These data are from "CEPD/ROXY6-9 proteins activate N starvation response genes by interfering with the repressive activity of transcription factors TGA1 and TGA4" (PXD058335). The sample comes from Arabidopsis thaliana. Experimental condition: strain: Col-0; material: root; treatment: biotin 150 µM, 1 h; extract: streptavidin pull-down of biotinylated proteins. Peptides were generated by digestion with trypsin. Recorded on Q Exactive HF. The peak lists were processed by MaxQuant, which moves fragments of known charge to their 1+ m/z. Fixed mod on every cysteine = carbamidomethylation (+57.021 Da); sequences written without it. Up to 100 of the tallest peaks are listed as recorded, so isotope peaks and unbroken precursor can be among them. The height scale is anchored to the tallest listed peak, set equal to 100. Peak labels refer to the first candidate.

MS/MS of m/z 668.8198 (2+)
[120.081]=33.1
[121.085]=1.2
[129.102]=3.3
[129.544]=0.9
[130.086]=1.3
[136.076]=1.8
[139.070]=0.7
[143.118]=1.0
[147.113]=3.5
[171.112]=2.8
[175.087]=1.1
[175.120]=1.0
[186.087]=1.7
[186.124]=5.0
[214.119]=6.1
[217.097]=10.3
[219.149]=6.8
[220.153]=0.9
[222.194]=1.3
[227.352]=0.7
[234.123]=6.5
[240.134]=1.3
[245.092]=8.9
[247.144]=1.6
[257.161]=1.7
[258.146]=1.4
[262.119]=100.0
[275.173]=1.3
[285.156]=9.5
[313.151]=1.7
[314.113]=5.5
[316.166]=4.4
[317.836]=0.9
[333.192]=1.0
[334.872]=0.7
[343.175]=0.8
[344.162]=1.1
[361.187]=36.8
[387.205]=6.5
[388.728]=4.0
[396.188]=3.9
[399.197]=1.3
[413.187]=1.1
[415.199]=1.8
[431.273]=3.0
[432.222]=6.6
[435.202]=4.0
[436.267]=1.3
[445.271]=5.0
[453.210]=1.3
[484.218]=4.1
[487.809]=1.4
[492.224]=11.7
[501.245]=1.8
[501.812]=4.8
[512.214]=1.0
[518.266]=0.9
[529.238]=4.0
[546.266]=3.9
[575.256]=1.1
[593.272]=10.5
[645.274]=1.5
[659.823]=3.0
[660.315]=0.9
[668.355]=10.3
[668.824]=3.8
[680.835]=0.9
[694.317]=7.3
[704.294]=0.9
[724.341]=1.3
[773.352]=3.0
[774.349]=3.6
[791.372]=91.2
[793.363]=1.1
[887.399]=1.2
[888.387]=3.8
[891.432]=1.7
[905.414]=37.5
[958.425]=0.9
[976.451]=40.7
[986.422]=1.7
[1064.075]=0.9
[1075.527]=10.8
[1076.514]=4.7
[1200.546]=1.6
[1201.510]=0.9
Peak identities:
m/z 120.081: imm(F)
m/z 121.085: imm(F) iso1
m/z 129.102: y(1)-H2O+
m/z 130.086: y(1)-NH3+
m/z 143.118: internal VA-CO
m/z 147.113: y(1)+
m/z 171.112: internal VA
m/z 186.087: internal AN
m/z 186.124: internal NV-CO
m/z 214.119: internal NV
m/z 234.123: a(2)+
m/z 245.092: b(2)-NH3+
m/z 257.161: y(2)-H2O+
m/z 258.146: y(2)-NH3+
m/z 262.119: b(2)+
m/z 275.173: y(2)+
m/z 285.156: internal NVA
m/z 313.151: internal NPT
m/z 333.192: a(3)+
m/z 343.175: b(3)-H2O+
m/z 344.162: b(3)-NH3+
m/z 361.187: b(3)+
m/z 396.188: y(7)++
m/z 399.197: internal NVAN
m/z 415.199: b(4)-NH3+
m/z 432.222: b(4)+
m/z 435.202: y(3)+
m/z 453.210: y(8)++
m/z 492.224: y(4)+
m/z 529.238: b(5)-NH3+
m/z 546.266: b(5)+
m/z 575.256: y(5)-H2O+
m/z 593.272: y(5)+
m/z 668.824: precursor++
m/z 694.317: y(6)+
m/z 774.349: y(7)-NH3+
m/z 791.372: y(7)+
m/z 887.399: y(8)-H2O+
m/z 888.387: y(8)-NH3+
m/z 905.414: y(8)+
m/z 976.451: y(9)+
m/z 1075.527: y(10)+
Suggested sequence: FNVANPTTGCQK (confidence 99%)
Elemental formula: C56H89N17O19S
Mass error: +0.7 ppm
Backbone bonds with an ion: 10 of 11
Neutral mass: 1335.625 Da